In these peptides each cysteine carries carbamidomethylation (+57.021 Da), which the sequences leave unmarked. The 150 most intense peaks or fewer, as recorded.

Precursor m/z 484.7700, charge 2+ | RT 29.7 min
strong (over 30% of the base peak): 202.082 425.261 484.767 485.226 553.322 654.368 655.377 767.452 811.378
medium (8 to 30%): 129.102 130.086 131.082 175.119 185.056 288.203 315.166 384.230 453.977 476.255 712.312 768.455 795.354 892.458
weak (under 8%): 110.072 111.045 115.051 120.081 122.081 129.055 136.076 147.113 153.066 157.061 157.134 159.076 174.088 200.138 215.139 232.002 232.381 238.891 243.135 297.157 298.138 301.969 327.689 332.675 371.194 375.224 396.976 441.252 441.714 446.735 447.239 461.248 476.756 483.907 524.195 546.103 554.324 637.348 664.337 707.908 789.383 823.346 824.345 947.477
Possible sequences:
- SNLTQHLR: fairly confident
Mods: none; Calculated mass: 967.5199 Da; Error: +5.7 ppm; Order not shown by the fragments: none
Labelled peaks:
654.368	y5
202.082	b2
767.452	y6
553.322	y4
484.767	precursor++
425.261	y3
655.377	y5 isotope
175.119	y1
384.230	y6++
476.255	precursor-NH3++
288.203	y2
315.166	b3
768.455	y6 isotope
185.056	b2-NH3
637.348	y5-NH3
554.324	y4 isotope
327.689	y5++
375.224	y6-H2O++
441.252	y7++
110.072	imm. H
298.138	b3-NH3
476.756	precursor-NH3++ isotope
215.139	internal-LT
297.157	b3-H2O
174.088	a2

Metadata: The sample was taken from Homo sapiens. enzyme=trypsin. Ion dissociation was performed by HCD.